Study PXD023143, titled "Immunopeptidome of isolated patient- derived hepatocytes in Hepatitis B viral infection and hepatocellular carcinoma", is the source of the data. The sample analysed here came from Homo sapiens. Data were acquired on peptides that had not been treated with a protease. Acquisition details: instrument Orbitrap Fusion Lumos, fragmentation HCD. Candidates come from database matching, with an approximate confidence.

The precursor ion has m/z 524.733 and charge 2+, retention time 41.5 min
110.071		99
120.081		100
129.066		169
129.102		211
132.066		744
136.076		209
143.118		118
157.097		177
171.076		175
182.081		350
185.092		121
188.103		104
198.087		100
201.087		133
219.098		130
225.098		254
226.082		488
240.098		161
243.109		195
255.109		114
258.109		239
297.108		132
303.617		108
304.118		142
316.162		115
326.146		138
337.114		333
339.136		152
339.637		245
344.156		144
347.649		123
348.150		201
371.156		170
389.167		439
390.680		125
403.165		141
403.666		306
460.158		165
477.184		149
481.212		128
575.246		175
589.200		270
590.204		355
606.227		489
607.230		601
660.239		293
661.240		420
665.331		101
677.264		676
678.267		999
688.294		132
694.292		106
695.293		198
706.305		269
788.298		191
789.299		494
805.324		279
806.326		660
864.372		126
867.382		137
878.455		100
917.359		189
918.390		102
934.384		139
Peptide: SPTEHISDY (90%)
Modifications: none
Elemental formula: C45H65N11O18
Theoretical neutral mass: 1047.4509 Da
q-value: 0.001
Protein's organism: Homo sapiens
Explained peaks:
110.071		99 <Imm-H>
120.081		100 <none>
129.066		169 <none>
129.102		211 <none>
132.066		744 <none>
136.076		209 <Imm-Y>
143.118		118 <none>
157.097		177 <a2>
171.076		175 <none>
182.081		350 <y1>
185.092		121 <b2>
188.103		104 <none>
198.087		100 <none>
201.087		133 <none>
219.098		130 <none>
225.098		254 <none>
226.082		488 <none>
240.098		161 <none>
243.109		195 <none>
255.109		114 <none>
258.109		239 <none>
297.108		132 <y2>
303.617		108 <none>
304.118		142 <none>
316.162		115 <none>
326.146		138 <none>
337.114		333 <none>
339.136		152 <none>
339.637		245 <none>
344.156		144 <none>
347.649		123 <none>
348.150		201 <none>
371.156		170 <none>
389.167		439 <none>
390.680		125 <none>
403.165		141 <none>
403.666		306 <none>
460.158		165 <none>
477.184		149 <none>
481.212		128 <y8^2>
575.246		175 <none>
589.200		270 <none>
590.204		355 <none>
606.227		489 <none>
607.230		601 <none>
660.239		293 <none>
661.240		420 <none>
665.331		101 <b6>
677.264		676 <none>
678.267		999 <none>
688.294		132 <none>
694.292		106 <none>
695.293		198 <none>
706.305		269 <none>
788.298		191 <none>
789.299		494 <none>
805.324		279 <none>
806.326		660 <none>
864.372		126 <y7>
867.382		137 <b8>
878.455		100 <none>
917.359		189 <none>
918.390		102 <none>
934.384		139 <none>